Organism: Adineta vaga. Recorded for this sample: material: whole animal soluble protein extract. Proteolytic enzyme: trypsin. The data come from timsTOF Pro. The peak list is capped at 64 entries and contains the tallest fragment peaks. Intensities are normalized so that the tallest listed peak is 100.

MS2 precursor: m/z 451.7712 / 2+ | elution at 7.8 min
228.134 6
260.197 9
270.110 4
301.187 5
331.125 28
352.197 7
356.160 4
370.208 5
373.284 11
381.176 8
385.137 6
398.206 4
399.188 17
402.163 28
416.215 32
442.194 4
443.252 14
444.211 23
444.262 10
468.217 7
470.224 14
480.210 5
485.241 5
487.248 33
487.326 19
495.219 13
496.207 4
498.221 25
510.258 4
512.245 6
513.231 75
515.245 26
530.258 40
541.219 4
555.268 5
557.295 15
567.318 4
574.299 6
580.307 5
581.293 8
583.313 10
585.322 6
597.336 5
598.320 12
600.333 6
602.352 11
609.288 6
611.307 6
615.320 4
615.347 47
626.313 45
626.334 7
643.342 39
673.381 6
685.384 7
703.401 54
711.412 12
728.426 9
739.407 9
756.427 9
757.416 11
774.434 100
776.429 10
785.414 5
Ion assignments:
mz,ion
260.197,y2
373.284,y3
487.326,y4
602.352,y5
703.401,y6
774.434,y7
301.187,b3
416.215,b4
530.258,b5
643.342,b6
756.427,b7
585.322,y5-17
685.384,y6-18
757.416,y7-17
398.206,b4-18
399.188,b4-17
512.245,b5-18
513.231,b5-17
626.313,b6-17
739.407,b7-17
370.208,b7-17^2
615.347,a6
443.252,precursor-17^2
228.134,int NI
331.125,int TDN
402.163,int ATDN
444.211,int TDNI
Putative peptide: KATDNILK (0.99)
Modifications: none | Chemical formula: C39H71N11O13 | Theoretical neutral mass: 901.5233 Da | Precursor mass error: +5.1 ppm | Bonds covered: 7 of 7 | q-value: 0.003 | Observed mass: 901.528 Da | Residues whose order the peaks leave open: none